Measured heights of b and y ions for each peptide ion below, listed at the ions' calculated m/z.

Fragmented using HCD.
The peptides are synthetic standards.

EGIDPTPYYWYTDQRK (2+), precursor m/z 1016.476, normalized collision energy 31
187.071(6) [b2]; 303.214(6) [y2]; 415.182(20) [b4]; 431.272(62) [y3]; 546.299(7) [y4]
580.280(6) [y8 2+]; 613.283(22) [b6]; 647.347(25) [y5]; 710.336(100) [b7]; 710.338(100) [y10 2+]
760.862(16) [y11 2+]; 809.388(76) [y12 2+]; 810.410(46) [y6]; 873.399(6) [b8]; 996.490(58) [y7]
1159.553(32) [y8]; 1322.616(8) [y9]; 1419.669(83) [y10]; 1617.770(20) [y12]

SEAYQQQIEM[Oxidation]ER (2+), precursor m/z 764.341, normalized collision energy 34
175.119(17) [y1]; 217.082(100) [b2]; 288.119(76) [b3]; 304.162(10) [y2]; 411.195(1) [y6 2+]
451.197(20) [y3]; 539.253(1) [y8 2+]; 579.241(3) [b5]; 580.240(32) [y4]; 693.324(26) [y5]
707.299(2) [b6]; 821.382(26) [y6]; 835.358(1) [b7]; 949.441(32) [y7]; 1077.485(21) [b9]
1077.499(21) [y8]; 1240.563(7) [y9]; 1311.600(3) [y10]

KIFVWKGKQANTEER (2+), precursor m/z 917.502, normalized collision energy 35
175.119(15) [y1]; 242.186(4) [b2]; 304.162(18) [y2]; 389.255(7) [b3]; 488.323(12) [b4]
534.252(3) [y4]; 580.805(8) [y10 2+]; 648.295(5) [y5]; 673.844(13) [y11 2+]; 674.402(6) [b5]
719.332(12) [y6]; 723.378(6) [y12 2+]; 796.913(19) [y13 2+]; 802.497(6) [b6]; 847.390(15) [y7]
853.455(6) [y14 2+]; 859.519(2) [b7]; 975.485(12) [y8]; 987.614(2) [b8]; 1032.507(100) [y9]
1160.602(48) [y10]; 1346.681(62) [y11]; 1445.750(12) [y12]; 1592.818(9) [y13]; 1705.902(2) [y14]

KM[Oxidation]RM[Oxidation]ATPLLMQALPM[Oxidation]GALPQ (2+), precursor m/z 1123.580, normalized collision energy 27
147.076(7) [y1]; 244.129(81) [y2]; 357.213(15) [y3]; 579.274(2) [b4]; 667.343(3) [b11 2+]
702.862(5) [b12 2+]; 729.360(72) [y7]; 751.359(11) [b6]; 759.404(9) [b13 2+]; 807.930(3) [b14 2+]
842.444(9) [y8]; 909.958(7) [b16 2+]; 913.481(27) [y9]; 945.477(35) [b17 2+]; 961.496(8) [b8]
1002.019(100) [b18 2+]; 1041.540(4) [y10]; 1050.545(9) [b19 2+]; 1074.580(12) [b9]; 1172.580(4) [y11]
1205.620(8) [b10]; 1333.679(7) [b11]; 1404.716(8) [b12]; 1495.801(5) [y14]; 1517.800(63) [b13]
1889.947(3) [b17]

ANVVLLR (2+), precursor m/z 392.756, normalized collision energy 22
175.119(10) [y1]; 186.087(74) [b2]; 250.681(2) [y4 2+]; 285.156(24) [b3]; 288.203(12) [y2]
300.216(4) [y5 2+]; 357.237(2) [y6 2+]; 401.287(78) [y3]; 500.355(100) [y4]; 599.424(62) [y5]
713.467(4) [y6]

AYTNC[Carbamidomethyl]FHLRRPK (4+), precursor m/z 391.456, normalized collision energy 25
147.113(7) [y1]; 235.108(10) [b2]; 244.166(7) [y2]; 278.688(1) [y4 2+]; 335.230(3) [y5 2+]
336.155(1) [b3]; 371.875(2) [y8 3+]; 400.267(1) [y3]; 403.759(13) [y6 2+]; 409.889(8) [y9 3+]
440.552(1) [b10 3+]; 443.572(58) [y10 3+]; 472.903(2) [b11 3+]; 477.293(25) [y7 2+]; 497.926(16) [y11 3+]
557.309(82) [y8 2+]; 614.330(100) [y9 2+]; 664.854(42) [y10 2+]

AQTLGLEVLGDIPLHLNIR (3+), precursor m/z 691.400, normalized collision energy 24
175.119(3) [y1]; 200.103(48) [b2]; 301.151(28) [b3]; 326.698(2) [y5 2+]; 402.246(4) [y3]
414.235(5) [b4]; 431.767(16) [y7 2+]; 471.256(4) [b5]; 488.309(15) [y8 2+]; 515.330(3) [y4]
545.822(2) [y9 2+]; 574.333(15) [y10 2+]; 584.340(3) [b6]; 630.875(15) [y11 2+]; 652.389(4) [y5]
680.409(31) [y12 2+]; 744.930(30) [y13 2+]; 801.472(16) [y14 2+]; 812.451(3) [b8]; 829.983(89) [y15 2+]
862.526(26) [y7]; 886.525(36) [y16 2+]; 937.049(100) [y17 2+]; 975.610(5) [y8]; 1147.658(12) [y10]
1260.742(4) [y11]

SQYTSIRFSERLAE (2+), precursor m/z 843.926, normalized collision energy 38
148.060(14) [y1]; 216.098(100) [b2]; 219.098(10) [y2]; 379.161(16) [b3]; 480.209(4) [b4]
488.283(15) [y4]; 560.809(2) [y9 2+]; 604.325(5) [y10 2+]; 617.325(7) [y5]; 654.849(3) [y11 2+]
678.339(28) [b11 2+]; 704.357(12) [y6]; 734.881(6) [b12 2+]; 736.381(5) [y12 2+]; 770.399(8) [b13 2+]
800.410(2) [y13 2+]; 836.426(7) [b7]; 851.426(20) [y7]; 1007.527(2) [y8]; 1070.526(2) [b9]
1199.569(8) [b10]; 1207.643(1) [y10]

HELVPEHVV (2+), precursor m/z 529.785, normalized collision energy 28
118.086(1) [y1]; 217.155(5) [y2]; 240.134(5) [b4 2+]; 267.109(21) [b2]; 354.214(6) [y3]
380.193(7) [b3]; 421.711(100) [b7 2+]; 471.246(27) [b8 2+]; 479.261(19) [b4]; 576.314(3) [b5]
580.309(20) [y5]; 679.377(4) [y6]; 705.357(30) [b6]; 792.461(7) [y7]; 842.416(8) [b7]
921.504(6) [y8]

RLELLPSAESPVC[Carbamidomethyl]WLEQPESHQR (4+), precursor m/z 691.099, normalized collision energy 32
175.119(4) [y1]; 220.622(1) [y3 2+]; 256.663(1) [b4 2+]; 264.138(1) [y4 2+]; 270.192(1) [b2]
303.178(6) [y2]; 313.205(1) [b5 2+]; 328.659(1) [y5 2+]; 361.732(2) [b6 2+]; 377.186(11) [y6 2+]
399.235(11) [b3]; 405.248(1) [b7 2+]; 440.236(5) [y3]; 440.766(1) [b8 2+]; 490.558(1) [y11 3+]
505.287(1) [b9 2+]; 512.319(41) [b4]; 527.268(11) [y4]; 548.803(1) [b10 2+]; 555.932(6) [y13 3+]
562.278(3) [y9 2+]; 584.942(2) [y14 3+]; 625.403(100) [b5]; 655.318(4) [y10 2+]; 656.311(8) [y5]
712.997(4) [y18 3+]; 735.333(15) [y11 2+]; 753.364(58) [y6]; 784.867(3) [y12 2+]; 788.386(1) [y20 3+]
809.488(9) [b7]; 833.394(24) [y13 2+]; 876.910(12) [y14 2+]; 880.525(12) [b8]; 941.431(3) [y15 2+]
976.950(3) [y16 2+]; 1009.568(8) [b9]; 1010.465(19) [y8]; 1020.466(4) [y17 2+]; 1068.992(5) [y18 2+]
1096.600(5) [b10]; 1123.549(11) [y9]; 1125.534(2) [y19 2+]; 1309.628(7) [y10]; 1469.659(4) [y11]
1568.727(1) [y12]; 1665.780(1) [y13]